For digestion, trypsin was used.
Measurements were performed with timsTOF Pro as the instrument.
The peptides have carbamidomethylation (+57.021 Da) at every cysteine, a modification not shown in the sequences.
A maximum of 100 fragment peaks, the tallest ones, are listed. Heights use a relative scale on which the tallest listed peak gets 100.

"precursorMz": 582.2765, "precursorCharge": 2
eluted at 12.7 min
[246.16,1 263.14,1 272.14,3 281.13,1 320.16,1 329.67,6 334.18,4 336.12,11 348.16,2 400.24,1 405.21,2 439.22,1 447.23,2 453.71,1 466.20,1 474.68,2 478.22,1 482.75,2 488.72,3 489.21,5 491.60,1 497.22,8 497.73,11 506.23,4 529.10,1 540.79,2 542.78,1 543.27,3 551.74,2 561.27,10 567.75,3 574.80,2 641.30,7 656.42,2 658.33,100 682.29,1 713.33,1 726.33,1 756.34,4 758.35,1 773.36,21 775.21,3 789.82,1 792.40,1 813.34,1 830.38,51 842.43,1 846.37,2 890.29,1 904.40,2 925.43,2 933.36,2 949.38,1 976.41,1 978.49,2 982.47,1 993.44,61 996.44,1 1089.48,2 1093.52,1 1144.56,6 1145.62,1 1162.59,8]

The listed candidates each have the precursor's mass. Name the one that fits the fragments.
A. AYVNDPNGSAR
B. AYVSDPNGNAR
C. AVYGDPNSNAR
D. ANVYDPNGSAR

Best fit: C

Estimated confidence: 99%
Matched peaks:
658.33: y6
993.44: y9
830.38: y8
773.36: y7
336.12: internal YGD
561.27: y5
497.22: y9^2+
641.30: y6-17
329.67: y6^2+
756.34: y7-17
506.23: b5
334.18: b3
543.27: y5-18
272.14: y5-18^2+
447.23: y4
320.16: internal VYG
813.34: y8-17
976.41: y9-17
263.14: internal VY
246.16: y2